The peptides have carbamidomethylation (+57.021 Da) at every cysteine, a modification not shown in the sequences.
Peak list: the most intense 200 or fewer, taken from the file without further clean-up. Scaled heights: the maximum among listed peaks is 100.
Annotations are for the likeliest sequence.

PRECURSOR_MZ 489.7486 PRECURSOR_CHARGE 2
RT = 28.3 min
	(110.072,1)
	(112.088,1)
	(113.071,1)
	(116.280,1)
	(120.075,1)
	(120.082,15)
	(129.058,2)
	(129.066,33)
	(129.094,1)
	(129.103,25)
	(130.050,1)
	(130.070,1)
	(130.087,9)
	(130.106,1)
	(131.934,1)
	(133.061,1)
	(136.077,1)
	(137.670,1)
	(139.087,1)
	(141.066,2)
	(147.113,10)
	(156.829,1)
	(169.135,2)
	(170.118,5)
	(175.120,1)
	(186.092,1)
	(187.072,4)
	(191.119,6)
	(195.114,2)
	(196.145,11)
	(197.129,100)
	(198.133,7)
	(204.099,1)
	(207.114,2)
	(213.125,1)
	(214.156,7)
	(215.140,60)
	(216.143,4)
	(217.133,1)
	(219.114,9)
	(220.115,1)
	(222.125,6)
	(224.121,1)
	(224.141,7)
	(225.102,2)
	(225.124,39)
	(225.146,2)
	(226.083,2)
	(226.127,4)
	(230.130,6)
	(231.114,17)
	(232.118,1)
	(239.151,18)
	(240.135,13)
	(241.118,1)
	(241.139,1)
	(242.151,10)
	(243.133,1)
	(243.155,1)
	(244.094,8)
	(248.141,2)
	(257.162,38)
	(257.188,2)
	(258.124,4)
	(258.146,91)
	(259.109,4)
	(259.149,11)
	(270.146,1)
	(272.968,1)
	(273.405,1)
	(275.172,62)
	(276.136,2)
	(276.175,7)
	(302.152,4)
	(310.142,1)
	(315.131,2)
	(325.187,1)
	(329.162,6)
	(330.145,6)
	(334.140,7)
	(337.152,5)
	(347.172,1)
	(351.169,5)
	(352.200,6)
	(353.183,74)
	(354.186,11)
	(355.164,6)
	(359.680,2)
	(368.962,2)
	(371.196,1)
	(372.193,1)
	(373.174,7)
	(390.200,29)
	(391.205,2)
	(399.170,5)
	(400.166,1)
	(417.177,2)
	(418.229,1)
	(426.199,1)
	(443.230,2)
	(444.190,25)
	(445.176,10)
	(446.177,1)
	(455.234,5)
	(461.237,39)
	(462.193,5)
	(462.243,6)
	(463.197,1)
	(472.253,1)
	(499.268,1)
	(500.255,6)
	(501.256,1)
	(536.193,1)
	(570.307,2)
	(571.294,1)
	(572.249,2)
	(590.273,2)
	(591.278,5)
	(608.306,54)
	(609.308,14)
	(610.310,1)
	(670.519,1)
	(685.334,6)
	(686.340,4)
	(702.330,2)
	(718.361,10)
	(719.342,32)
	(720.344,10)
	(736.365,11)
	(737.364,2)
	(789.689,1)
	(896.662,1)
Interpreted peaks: 147.11: y1 +K, 275.17: y2 +Q, 390.20: y3 +D, 461.24: y4 +A, 608.31: y5 +F, 736.37: y6 +Q, 242.15: b2 +QI, 129.10: y1-H2O, 130.09: y1-NH3, 257.16: y2-H2O, 258.15: y2-NH3, 372.19: y3-H2O, 373.17: y3-NH3, 443.23: y4-H2O, 591.28: y5-NH3, 718.36: y6-H2O, 719.34: y6-NH3, 359.68: y6-H2O 2+, 224.14: b2-H2O, 225.12: b2-NH3, 352.20: b3-H2O, 353.18: b3-NH3, 499.27: b4-H2O, 500.26: b4-NH3, 570.31: b5-H2O, 571.29: b5-NH3, 685.33: b6-H2O, 214.16: a2, 187.07: int. AD, 191.12: int. FA-CO, 219.11: int. FA, 244.09: int. DQ, 248.14: int. QF-CO, 276.14: int. QF, 315.13: int. ADQ, 334.14: int. FAD, 347.17: int. QFA, 120.08: imm. F, 220.12: int. FA iso1, 225.15: b2-H2O iso1, 226.13: b2-NH3 iso1, 243.16: b2 iso1, 259.15: y2-NH3 iso1, 276.18: y2 iso1, 354.19: b3-NH3 iso1, 391.21: y3 iso1, 462.24: y4 iso1, 501.26: b4-NH3 iso1, 609.31: y5 iso1, 610.31: y5 iso2, 686.34: b6-H2O iso1, 720.34: y6-NH3 iso1, 737.36: y6 iso1
Rank 1: QIQFADQK with an M+1 precursor
Probability: 80%
Other candidates: Q[Deamidated]IQFADQK, 10%
The extra dalton could be deamidation or an isotope peak.

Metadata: The sample was obtained from Homo sapiens. Enzyme: trypsin. Precursor fragmentation: HCD.